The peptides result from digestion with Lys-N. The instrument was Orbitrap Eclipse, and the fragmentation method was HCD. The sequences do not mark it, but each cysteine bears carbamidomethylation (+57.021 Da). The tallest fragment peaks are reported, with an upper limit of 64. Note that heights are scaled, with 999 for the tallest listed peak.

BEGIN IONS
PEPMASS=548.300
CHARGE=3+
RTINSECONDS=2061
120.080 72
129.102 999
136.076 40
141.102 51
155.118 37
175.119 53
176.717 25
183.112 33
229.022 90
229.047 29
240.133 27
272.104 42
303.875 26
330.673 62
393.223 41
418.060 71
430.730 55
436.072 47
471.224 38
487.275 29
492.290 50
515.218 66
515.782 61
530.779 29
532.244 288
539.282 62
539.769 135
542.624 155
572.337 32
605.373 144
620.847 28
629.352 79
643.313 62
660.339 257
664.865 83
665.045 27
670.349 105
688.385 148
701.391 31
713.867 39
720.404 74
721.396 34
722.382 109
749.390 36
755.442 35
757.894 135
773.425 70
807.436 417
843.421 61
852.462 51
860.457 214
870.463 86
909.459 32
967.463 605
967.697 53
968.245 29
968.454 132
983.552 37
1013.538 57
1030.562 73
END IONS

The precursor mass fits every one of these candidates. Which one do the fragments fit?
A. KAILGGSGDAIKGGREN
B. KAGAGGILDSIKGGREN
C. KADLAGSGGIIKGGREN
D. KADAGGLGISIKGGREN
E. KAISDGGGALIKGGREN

Pick D, KADAGGLGISIKGGREN.

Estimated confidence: 99%
Fragment ions:
| m/z | ion |
|---|---|
| 183.112 | b2-NH3 |
| 330.673 | y6²⁺ |
| 430.730 | y8²⁺ |
| 487.275 | y9²⁺ |
| 515.218 | y5-NH3 |
| 515.782 | y10²⁺ |
| 532.244 | y5 |
| 542.624 | p-NH3³⁺ |
| 629.352 | y13²⁺ |
| 643.313 | y6-NH3 |
| 660.339 | y6 |
| 664.865 | y14²⁺ |
| 670.349 | b8 |
| 713.867 | y15-NH3²⁺ |
| 722.382 | y15²⁺ |
| 749.390 | y16-NH3²⁺ |
| 757.894 | y16²⁺ |
| 773.425 | y7 |
| 843.421 | y8-NH3 |
| 852.462 | b10-H2O |
| 860.457 | y8 |
| 870.463 | b10 |
| 983.552 | b11 |
| 1013.538 | y10-NH3 |
| 1030.562 | y10 |
Likely also present: KCSDIVFAR, charge 2, m/z 548.28; its peaks: y1 175.119, y3 393.223, y4 492.290, y5 605.373, y6 720.404, y7 807.436, y8 967.463